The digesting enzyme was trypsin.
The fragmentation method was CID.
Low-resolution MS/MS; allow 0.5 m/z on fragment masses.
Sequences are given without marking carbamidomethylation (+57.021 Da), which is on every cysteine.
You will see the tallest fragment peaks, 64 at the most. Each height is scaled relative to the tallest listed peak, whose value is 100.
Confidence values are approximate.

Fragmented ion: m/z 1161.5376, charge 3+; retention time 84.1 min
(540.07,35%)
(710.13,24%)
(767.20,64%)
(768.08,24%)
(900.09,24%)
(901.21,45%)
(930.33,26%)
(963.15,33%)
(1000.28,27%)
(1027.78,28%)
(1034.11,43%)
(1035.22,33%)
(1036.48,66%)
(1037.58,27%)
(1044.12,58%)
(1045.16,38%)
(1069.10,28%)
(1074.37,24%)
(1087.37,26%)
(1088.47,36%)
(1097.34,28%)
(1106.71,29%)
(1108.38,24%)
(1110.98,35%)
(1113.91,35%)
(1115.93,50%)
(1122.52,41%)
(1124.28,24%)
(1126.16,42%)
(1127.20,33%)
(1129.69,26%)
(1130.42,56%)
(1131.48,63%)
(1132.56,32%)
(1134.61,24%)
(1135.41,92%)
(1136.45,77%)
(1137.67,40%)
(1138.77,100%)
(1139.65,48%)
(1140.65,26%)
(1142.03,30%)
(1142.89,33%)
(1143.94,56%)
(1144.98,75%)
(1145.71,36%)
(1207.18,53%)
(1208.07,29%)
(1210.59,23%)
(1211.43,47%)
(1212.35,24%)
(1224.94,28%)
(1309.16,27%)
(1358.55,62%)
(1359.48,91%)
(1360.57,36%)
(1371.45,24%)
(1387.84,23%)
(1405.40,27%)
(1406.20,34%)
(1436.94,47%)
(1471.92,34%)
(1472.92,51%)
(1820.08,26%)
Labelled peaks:
ion	m/z
y4+	540.07
y6+	710.13
y7+	767.20
y7+ iso1	768.08
b16-H2O++	901.21
y8+	930.33
b8+	963.15
b9+	1034.11
b9+ iso1	1035.22
y9+	1044.12
y9+ iso1	1045.16
b20-H2O++ or b20-NH3++	1129.69
b20++	1138.77
y10+	1207.18
y10+ iso1	1208.07
y21++	1224.94
b23++	1358.55
b25++	1436.94
b26++	1471.92
Candidate: YTIAM[Oxidation]M[Oxidation]GYAPEEETTVLELTYNYGVAEYTK
Match confidence: strong
PTMs: oxidation on M5 and oxidation on M6 | Theoretical neutral mass: 3481.5833 Da | Matched intensity: 31% | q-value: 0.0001 | Order not shown by the fragments: Y1-Y8, P10-T20, E27-K30